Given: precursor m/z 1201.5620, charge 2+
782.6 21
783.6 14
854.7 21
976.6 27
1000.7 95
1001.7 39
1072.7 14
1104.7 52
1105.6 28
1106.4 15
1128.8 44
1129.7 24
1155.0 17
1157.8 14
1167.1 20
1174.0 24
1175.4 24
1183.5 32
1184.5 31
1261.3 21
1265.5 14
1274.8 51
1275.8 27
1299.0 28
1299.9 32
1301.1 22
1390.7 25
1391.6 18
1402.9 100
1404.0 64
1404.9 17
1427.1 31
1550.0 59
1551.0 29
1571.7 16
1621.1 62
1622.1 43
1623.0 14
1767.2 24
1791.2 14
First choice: no peptide assigned

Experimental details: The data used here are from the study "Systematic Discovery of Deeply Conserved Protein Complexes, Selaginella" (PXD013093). Taxonomy: Selaginella moellendorffii. Sample details: run type: fraction series; material: green tissue; extract: native protein extract, size exclusion chromatography; fraction: SEC fraction 30. Proteolytic enzyme: trypsin. Source instrument: Orbitrap Fusion Lumos. Low-resolution MS/MS; allow 0.5 m/z on fragment masses.